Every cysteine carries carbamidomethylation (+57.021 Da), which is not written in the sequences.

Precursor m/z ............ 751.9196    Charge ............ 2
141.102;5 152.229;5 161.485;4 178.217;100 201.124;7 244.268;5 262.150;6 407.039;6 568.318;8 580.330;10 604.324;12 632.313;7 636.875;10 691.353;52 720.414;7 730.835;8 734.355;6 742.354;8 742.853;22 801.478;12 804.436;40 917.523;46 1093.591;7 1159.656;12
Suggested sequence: ETLK[GG]LISGWVSR
Match confidence: near certain
PTMs: a diglycine remnant of ubiquitin on K4; Calculated monoisotopic mass: 1501.8253 Da; Precursor mass error: -0.4 ppm; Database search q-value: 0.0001; Species: Homo sapiens; Stretches of unproven order: E1-T2, G8-V10, S11-R12
Assignments: 201.12 = internal-IS, 262.15 = y2+, 580.33 = y9++, 604.32 = y5+, 636.88 = y10++, 691.35 = y6+, 804.44 = y7+, 917.52 = y8+, 1159.66 = y9+

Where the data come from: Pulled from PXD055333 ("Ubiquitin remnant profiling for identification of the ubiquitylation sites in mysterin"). Sampled organism(s): Homo sapiens. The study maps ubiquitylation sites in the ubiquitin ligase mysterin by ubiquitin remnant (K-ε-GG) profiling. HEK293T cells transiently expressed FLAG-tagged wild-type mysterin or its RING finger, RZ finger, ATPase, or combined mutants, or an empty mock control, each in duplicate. Recorded for this sample: strain: HEK293T; material: cells; genotype: mysterin RING finger and ATPase mutant (H4014N/K2426A/K2775A) overexpression; extract: K-ε-GG ubiquitin remnant peptide enrichment. The protein sample was treated with trypsin for digestion. These are HCD spectra acquired on Orbitrap Fusion Lumos.